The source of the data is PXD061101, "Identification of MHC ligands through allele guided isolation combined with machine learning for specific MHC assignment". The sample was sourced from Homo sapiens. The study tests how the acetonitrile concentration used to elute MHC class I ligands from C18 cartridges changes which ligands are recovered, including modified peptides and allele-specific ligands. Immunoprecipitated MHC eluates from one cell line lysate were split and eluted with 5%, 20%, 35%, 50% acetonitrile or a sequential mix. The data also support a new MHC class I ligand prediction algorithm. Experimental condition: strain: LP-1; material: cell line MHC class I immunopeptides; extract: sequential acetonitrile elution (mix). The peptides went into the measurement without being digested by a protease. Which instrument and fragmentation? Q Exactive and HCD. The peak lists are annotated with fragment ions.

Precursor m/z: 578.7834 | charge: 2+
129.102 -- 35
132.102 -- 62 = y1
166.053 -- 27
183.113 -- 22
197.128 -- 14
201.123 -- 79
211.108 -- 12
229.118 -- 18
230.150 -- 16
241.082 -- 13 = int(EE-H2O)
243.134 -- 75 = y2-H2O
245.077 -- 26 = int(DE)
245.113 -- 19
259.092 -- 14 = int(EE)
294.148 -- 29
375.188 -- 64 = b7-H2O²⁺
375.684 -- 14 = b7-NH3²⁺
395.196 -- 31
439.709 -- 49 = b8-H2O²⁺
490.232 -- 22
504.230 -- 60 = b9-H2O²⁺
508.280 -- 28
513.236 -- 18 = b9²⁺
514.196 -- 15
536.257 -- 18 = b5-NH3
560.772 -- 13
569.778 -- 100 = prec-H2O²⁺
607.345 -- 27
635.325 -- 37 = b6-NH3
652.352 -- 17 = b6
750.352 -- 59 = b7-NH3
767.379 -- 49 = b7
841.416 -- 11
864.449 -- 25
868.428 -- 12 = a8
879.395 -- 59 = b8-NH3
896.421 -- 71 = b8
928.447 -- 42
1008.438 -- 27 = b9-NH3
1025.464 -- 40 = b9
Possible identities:
* QPRGNVDEEL (strong)
Modified residues: none; Chemical formula: C47H77N15O19; Precursor error: +0.2 ppm; Backbone bonds with an ion: 4 of 9; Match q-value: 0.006; Species: Homo sapiens; Observed mass: 1155.552 Da; Residues the ladder does not order: Q1-V6